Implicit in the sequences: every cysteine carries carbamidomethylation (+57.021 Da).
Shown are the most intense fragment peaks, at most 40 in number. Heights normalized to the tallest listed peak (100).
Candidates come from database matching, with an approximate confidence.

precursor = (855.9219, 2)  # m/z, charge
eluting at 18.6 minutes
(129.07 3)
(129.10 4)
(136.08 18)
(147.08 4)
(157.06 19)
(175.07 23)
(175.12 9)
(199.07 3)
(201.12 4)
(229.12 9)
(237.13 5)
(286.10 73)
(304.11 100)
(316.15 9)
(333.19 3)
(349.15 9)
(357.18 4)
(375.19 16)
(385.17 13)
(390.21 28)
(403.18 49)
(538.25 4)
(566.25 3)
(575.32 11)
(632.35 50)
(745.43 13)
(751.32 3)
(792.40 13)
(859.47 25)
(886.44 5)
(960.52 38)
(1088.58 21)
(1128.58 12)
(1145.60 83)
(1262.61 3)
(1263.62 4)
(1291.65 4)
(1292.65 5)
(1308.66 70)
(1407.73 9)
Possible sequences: {"SSEVYGQTNIGGKGGTR": 0.99}
Modifications: none | Chemical formula: C70H115N23O27 | Precursor error: -2.4 ppm | Intensity explained: 94% | Bonds covered: 13 of 16 | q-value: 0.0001 | Protein: Glycerol kinase (glpK, P0A6F4) | Protein's organism: Escherichia coli | Precursor neutral mass: 1709.829 Da | Order not fixed by the main ion series: G12-K13, G15-T16
Fragment matches: Y immonium at 136.08, a2 at 147.08, b2-H2O at 157.06, b2 at 175.07, y1 at 175.12, int(EV-CO) at 201.12, int(EV) at 229.12, b3-H2O at 286.10, b3 at 304.11, int(SEV) at 316.15, y3 at 333.19, int(YGQ) at 349.15, a4 at 375.19, b4-H2O at 385.17, y4 at 390.21, b4 at 403.18, a5 at 538.25, b5 at 566.25, y6 at 575.32, y7 at 632.35, y8 at 745.43, b7 at 751.32, y9 at 859.47, y10 at 960.52, y11 at 1088.58, y12-NH3 at 1128.58, y12 at 1145.60, y13-NH3 at 1291.65, y13-NH3 isotope at 1292.65, y13 at 1308.66, y14 at 1407.73

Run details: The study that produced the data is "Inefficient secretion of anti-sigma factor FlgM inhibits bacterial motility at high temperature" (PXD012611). Sample species: Escherichia coli. The study compares the proteome and transcriptome of Escherichia coli grown at 37°C and at febrile 42°C to explain why motility drops at high temperature. Proteomes were measured by data-independent acquisition, with a project-specific spectral library built from a pooled peptide sample split into high-pH fractions. Sample conditions: run type: fraction series; material: cells; pool: peptides of all growth temperatures (37°C and 42°C); extract: high pH reversed-phase peptide fraction. Protease used: trypsin. Data were collected on Q Exactive.